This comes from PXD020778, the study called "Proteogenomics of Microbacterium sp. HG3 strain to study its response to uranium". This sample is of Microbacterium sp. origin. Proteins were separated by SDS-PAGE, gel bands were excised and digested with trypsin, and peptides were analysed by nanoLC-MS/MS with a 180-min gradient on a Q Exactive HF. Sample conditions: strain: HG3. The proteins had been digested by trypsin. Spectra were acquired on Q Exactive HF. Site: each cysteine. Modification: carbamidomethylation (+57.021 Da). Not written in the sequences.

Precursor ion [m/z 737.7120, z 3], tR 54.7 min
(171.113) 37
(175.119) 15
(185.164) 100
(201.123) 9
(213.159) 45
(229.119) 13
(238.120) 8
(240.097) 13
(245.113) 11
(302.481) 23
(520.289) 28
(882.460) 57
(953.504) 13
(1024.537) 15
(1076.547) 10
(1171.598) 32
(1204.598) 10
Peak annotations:
m/z 175.119: y1
m/z 520.289: y4
m/z 882.460: y7
m/z 953.504: y8
m/z 1024.537: y9
m/z 1171.598: y10
m/z 213.159: b2
m/z 185.164: a2
m/z 201.123: VE-CO internal
m/z 229.119: VE internal
First choice: IVEQGPTSEVFAAPQHPFTR
Conf.: strong
Alternatives: none found
PTMs: none | Chemical formula: C100H151N27O30 | Calculated mass: 2210.1120 Da | Precursor error: +1.0 ppm | Bond coverage: 7 of 19 | Measured neutral mass: 2210.114 Da | Order not shown by the fragments: I1-V2, E3-V10, P14-H16, P17-T19